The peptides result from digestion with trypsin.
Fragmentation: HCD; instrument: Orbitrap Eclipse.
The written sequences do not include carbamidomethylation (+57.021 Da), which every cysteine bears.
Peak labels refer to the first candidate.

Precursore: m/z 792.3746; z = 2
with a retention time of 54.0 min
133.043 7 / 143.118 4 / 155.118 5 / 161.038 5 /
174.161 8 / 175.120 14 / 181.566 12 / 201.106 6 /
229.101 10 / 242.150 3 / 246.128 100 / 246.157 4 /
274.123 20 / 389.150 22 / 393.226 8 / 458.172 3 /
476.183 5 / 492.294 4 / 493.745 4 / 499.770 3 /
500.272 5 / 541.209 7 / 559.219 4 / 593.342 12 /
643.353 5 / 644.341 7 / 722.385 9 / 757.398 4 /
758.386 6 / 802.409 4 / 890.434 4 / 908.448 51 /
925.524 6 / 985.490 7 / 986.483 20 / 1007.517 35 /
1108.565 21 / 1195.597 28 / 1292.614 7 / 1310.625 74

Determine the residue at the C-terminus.
That is arginine (R).

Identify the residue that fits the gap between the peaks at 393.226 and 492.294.
Gap: 99.068 | Match: valine (V) | Residue mass: 99.068

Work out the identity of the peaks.
ion	m/z
y1 +R	175.120
y2 +A	246.157
y3 +F	393.226
y4 +V	492.294
y5 +T	593.342
y6 +E	722.385
y8 +DA	908.448
y9 +V	1007.517
y10 +T	1108.565
y11 +S	1195.597
y12 +D	1310.625
b2 +CI	274.123
b3 +D	389.150
b4 +S	476.183
y8-H2O	890.434
y12-H2O	1292.614
b4-H2O	458.172
b5-H2O	559.219
a1	133.043
a2	246.128

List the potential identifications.
CIDSTVDAETVFAR (99%)

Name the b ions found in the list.
b2, b3 and b4.

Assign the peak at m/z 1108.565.
m/z 1108.565 = y10; the last 10 residues (TVDAETVFAR), charge 1+.